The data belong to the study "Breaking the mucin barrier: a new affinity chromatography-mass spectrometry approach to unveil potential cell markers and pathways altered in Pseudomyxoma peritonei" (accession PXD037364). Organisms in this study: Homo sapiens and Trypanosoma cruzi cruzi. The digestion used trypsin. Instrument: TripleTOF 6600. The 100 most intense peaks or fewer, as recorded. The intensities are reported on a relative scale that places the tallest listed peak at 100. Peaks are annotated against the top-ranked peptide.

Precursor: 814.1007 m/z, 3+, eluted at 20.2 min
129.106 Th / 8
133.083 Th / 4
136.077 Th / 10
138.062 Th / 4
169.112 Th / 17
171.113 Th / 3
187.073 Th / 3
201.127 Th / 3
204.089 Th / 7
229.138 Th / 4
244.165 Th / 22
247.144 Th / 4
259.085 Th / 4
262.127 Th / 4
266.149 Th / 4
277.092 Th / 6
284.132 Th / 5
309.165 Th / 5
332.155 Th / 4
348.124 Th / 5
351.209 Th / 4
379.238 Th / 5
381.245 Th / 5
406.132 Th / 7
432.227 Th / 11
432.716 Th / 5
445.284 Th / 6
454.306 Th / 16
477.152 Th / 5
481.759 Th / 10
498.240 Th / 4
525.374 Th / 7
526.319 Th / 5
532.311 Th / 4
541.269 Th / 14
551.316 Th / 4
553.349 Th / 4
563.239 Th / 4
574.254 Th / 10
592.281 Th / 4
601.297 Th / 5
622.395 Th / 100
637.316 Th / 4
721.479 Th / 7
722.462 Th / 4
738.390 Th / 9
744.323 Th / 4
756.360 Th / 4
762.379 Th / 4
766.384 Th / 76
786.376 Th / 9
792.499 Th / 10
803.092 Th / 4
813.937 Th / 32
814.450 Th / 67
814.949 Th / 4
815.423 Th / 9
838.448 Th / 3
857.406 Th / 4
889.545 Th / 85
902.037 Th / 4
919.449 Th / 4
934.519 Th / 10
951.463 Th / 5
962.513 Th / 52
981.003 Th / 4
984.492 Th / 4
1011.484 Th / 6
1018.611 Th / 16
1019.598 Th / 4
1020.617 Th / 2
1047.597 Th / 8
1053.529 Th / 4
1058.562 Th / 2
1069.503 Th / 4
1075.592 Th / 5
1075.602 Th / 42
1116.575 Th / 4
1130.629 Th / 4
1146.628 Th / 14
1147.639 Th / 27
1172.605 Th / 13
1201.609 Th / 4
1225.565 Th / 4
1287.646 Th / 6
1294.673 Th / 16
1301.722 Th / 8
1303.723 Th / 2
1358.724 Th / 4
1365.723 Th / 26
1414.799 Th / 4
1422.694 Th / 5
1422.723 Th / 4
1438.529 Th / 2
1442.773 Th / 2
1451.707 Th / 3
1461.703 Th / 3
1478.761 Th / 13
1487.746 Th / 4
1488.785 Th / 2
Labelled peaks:
- y(2) +PK, 244.17
- y(4) +PL, 454.31
- y(6) +PA, 622.40
- y(8) +AV, 792.50
- y(9) +P, 889.55
- y(9)++, 445.28
- y(10) +E, 1018.61
- y(11) +E, 1147.64
- y(12) +M[Oxidation], 1294.67
- y(13) +A, 1365.72
- b(5), 541.27
- b(7) +PQ, 766.38
- b(8)++ +P, 432.23
- b(9) +V, 962.51
- b(9)++, 481.76
- b(10) +I, 1075.59
- b(11) +A, 1146.63
- b(13) +M[Oxidation]E, 1422.69
- y(11)-NH3, 1130.63
- y(14)-CH4SO, 1414.80
- b(10)-NH3, 1058.56
- b(14)-CH4SO, 1487.75
- a(7), 738.39
- a(9), 934.52
- a(10), 1047.60
- AV internal, 171.11
- PAP internal, 266.15
- AM[Oxidation]E internal, 348.12
- M[Oxidation]EE internal, 406.13
Sequence: RSPEAPQPVIAM[Oxidation]EEPAVPAPLPK - firm, 99%
Mods: oxidation on M12
Mass error: -1.2 ppm
Matched intensity: 54%
Measured neutral mass: 2439.280 Da